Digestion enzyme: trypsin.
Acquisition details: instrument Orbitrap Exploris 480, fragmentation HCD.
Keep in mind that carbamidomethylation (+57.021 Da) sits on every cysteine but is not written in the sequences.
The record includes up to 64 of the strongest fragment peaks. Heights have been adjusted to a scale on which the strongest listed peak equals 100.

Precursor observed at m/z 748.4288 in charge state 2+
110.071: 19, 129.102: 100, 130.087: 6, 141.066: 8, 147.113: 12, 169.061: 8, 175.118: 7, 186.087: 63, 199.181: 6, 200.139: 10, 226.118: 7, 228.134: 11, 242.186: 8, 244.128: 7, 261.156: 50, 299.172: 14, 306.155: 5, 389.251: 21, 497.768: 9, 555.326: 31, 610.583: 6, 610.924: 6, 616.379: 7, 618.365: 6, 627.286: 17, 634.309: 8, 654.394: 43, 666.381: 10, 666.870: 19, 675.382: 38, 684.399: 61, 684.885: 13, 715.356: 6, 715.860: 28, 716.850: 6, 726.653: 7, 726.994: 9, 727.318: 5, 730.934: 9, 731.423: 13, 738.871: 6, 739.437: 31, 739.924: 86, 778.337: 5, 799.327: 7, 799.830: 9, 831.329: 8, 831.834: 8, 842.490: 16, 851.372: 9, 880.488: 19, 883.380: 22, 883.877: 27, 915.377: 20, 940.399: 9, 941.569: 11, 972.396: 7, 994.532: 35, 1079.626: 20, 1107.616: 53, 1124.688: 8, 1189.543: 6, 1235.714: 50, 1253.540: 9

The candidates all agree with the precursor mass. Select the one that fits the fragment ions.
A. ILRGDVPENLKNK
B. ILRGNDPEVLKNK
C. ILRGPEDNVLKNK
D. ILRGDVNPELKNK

Answer: A, ILRGDVPENLKNK.

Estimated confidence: 0.90
Peaks accounted for: 129.102 (y1-H2O) | 130.087 (y1-NH3) | 147.113 (y1) | 199.181 (a2) | 200.139 (NL-CO internal) | 228.134 (NL internal) | 242.186 (LK internal) | 244.128 (y2-NH3) | 261.156 (y2) | 389.251 (y3) | 497.768 (b9^2) | 555.326 (b5) | 616.379 (y5) | 618.365 (b11^2) | 654.394 (b6) | 666.381 (b12-H2O^2) | 666.870 (b12-NH3^2) | 675.382 (b12^2) | 739.924 (precursor-NH3^2) | 880.488 (b8) | 994.532 (b9) | 1079.626 (a10) | 1107.616 (b10) | 1235.714 (b11)